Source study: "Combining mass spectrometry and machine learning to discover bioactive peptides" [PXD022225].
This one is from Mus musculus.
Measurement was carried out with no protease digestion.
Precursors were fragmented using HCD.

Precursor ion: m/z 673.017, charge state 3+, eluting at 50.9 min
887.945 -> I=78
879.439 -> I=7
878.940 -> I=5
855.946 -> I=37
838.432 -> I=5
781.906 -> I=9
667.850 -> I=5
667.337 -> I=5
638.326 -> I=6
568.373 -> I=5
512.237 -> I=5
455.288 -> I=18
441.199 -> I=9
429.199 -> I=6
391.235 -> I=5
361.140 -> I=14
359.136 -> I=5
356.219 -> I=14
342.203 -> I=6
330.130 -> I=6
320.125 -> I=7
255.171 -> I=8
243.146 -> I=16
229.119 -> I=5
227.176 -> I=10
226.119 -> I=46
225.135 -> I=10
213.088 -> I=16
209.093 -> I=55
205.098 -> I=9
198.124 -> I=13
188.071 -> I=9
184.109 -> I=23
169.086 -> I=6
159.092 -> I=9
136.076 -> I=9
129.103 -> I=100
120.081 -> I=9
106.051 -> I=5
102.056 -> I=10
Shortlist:
* NKPDIDAWELRKGM(ox)NTL (possible, 60%)
* anything else (possible, 40%)
Peak assignments: imm E 102.056; imm W 159.092; b2-H2O 225.135; b2-NH3 226.119; b2 243.146; internal PDID 441.199; internal PDIDA 512.237; prec-NH3^3 667.337; y11^2 667.850; y13^2 781.906; y15-CH4SO^2 855.946; y15-H2O^2 878.940; y15-NH3^2 879.439; y15^2 887.945